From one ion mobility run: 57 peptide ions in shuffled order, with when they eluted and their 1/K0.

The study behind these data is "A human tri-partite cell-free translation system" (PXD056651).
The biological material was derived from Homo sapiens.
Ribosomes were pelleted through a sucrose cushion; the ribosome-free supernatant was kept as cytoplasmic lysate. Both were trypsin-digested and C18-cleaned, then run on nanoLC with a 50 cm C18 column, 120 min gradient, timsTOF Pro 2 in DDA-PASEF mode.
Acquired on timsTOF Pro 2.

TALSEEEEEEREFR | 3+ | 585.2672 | 37.9 min | 0.880
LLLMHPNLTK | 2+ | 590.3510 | 55.7 min | 0.940
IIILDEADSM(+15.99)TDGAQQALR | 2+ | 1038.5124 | 74.3 min | 1.159
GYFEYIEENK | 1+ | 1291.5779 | 61.1 min | 1.553
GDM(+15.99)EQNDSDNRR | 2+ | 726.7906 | 5.8 min | 0.926
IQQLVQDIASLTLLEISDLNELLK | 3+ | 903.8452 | 106.9 min | 1.107
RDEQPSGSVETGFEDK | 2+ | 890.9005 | 29.2 min | 1.044
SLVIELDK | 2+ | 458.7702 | 61.0 min | 0.809
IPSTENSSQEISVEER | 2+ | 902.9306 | 40.4 min | 1.068
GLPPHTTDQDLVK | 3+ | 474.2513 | 35.8 min | 0.754
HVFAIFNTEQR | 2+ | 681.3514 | 58.5 min | 0.975
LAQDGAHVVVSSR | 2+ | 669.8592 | 23.6 min | 0.993
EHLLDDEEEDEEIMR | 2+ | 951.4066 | 54.7 min | 1.104
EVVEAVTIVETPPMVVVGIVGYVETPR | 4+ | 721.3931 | 105.4 min | 1.002
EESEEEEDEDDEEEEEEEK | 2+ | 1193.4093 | 18.2 min | 1.172
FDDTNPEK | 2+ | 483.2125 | 15.4 min | 0.790
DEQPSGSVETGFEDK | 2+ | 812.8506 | 39.5 min | 1.028
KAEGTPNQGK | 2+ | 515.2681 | 2.6 min | 0.800
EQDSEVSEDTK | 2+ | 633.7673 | 10.5 min | 0.892
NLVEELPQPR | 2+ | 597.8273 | 59.1 min | 0.894
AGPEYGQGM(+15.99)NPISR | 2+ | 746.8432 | 34.1 min | 0.967
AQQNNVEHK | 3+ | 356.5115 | 2.4 min | 0.651
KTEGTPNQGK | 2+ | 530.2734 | 3.2 min | 0.820
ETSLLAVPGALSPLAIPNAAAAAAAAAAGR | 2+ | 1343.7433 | 104.9 min | 1.396
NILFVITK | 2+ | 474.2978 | 79.8 min | 0.797
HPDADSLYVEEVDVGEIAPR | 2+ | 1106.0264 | 76.9 min | 1.199
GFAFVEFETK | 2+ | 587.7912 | 80.3 min | 0.924
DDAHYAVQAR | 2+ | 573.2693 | 16.8 min | 0.880
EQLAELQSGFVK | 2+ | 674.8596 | 64.2 min | 0.964
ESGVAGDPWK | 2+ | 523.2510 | 35.6 min | 0.817
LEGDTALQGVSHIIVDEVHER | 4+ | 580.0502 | 81.4 min | 0.850
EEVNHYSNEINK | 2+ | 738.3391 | 18.9 min | 0.948
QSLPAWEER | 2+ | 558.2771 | 44.2 min | 0.860
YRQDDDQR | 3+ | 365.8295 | 7.4 min | 0.671
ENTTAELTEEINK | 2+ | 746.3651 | 48.4 min | 0.964
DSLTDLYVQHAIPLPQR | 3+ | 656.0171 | 86.3 min | 0.888
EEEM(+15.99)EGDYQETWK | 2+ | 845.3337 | 35.8 min | 1.024
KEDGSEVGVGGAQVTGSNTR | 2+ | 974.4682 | 25.1 min | 1.089
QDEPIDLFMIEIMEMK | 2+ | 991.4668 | 105.6 min | 1.151
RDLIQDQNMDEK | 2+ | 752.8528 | 27.2 min | 0.966
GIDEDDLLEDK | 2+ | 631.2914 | 55.4 min | 0.940
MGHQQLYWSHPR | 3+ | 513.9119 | 27.7 min | 0.774
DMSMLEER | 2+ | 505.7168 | 45.7 min | 0.827
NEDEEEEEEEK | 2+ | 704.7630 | 9.5 min | 0.937
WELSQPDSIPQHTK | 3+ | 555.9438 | 49.8 min | 0.778
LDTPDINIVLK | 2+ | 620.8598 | 83.4 min | 0.914
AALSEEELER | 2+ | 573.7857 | 36.3 min | 0.896
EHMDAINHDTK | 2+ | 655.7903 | 10.1 min | 0.932
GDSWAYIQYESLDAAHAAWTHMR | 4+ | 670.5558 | 91.7 min | 0.888
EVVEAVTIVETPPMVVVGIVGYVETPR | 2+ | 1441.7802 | 105.4 min | 1.430
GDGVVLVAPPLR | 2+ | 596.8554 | 75.3 min | 0.906
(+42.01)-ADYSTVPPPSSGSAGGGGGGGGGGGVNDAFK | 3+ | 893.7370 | 66.5 min | 1.162
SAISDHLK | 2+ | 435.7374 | 18.1 min | 0.798
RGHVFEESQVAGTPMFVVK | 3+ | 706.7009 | 62.9 min | 0.965
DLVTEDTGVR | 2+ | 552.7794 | 39.3 min | 0.846
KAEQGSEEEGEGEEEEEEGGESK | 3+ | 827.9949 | 11.8 min | 0.874
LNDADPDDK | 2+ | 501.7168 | 11.0 min | 0.816